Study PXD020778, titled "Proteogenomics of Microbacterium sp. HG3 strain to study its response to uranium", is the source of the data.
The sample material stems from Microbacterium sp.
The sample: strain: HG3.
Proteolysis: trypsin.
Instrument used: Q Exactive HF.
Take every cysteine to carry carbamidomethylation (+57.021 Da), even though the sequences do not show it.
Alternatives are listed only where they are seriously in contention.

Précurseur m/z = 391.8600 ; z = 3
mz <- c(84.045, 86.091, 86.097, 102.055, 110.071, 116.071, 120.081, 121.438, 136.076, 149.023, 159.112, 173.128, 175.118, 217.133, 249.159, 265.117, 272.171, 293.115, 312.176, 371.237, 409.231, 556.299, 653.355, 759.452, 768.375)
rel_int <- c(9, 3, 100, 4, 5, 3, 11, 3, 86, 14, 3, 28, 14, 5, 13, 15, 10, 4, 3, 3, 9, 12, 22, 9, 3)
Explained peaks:
imm. L/I 86.097
imm. Y 136.076
y5 653.355
int(YE-CO) 265.117
a2 249.159
y4 556.299
imm. F 120.081
y2 272.171
imm. E-H2O 84.045
y3 409.231
imm. H 110.071
imm. E 102.055
int(YE) 293.115
y6 768.375
y1 116.071
Ranked matches:
1) LYEDPFHRP: secure, 99%
PTMs: none; Calculated mass: 1172.5615 Da; Precursor error: -2.8 ppm; Residues the ladder does not order: L1-E3